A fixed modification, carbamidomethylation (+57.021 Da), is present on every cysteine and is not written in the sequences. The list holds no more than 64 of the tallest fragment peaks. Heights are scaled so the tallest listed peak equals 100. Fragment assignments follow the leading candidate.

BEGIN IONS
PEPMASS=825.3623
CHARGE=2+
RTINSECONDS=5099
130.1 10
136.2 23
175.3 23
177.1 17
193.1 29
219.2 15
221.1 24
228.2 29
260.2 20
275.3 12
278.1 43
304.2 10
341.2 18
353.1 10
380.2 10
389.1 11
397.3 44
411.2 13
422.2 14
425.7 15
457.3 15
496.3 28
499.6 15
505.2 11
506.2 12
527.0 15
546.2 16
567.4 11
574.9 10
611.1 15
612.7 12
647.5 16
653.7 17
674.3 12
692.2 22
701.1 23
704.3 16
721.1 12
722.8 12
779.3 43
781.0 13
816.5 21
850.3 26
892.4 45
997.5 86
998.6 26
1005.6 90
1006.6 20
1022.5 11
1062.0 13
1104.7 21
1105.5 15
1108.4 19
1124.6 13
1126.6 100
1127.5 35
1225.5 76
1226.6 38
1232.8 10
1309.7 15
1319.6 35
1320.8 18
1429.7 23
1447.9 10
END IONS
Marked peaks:
  850.3 y7
  425.7 y7 2+
  997.5 y8
  1126.6 y9
  1225.5 y10
  1429.7 y12
  221.1 b2
  278.1 b3
  130.1 y1-NH3
  704.3 y6-NH3
  1108.4 y9-H2O
  260.2 b3-H2O
  506.2 b5-H2O
  193.1 a2
  397.3 a4
  496.3 a5
  816.5 precursor-H2O 2+
  136.2 imm(Y)
  998.6 y8 isotope
  1127.5 y9 isotope
  1226.6 y10 isotope
Putative peptide: GYGFVEFECDEVAK (secure, 99%)
Modified residues: only the fixed ones
Molecular formula: C74H104N16O25S
Mass error: +1.3 ppm
Explained intensity: 48%
Bonds covered: 6 of 13
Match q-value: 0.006
From protein: MKI67 FHA domain-interacting nucleolar phosphoprotein (nifk, Q8JIY8)
Location: 87-100
Precursor neutral mass: 1648.710 Da

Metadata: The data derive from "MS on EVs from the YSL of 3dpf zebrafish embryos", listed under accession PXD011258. The specimen is from Danio rerio. Experimental condition: material: extracellular vesicles. Protease for the digest: trypsin. The peptide ions were fragmented by HCD; the mass spectrometer was LTQ Orbitrap. The fragment scans are low resolution (about ±0.5 m/z).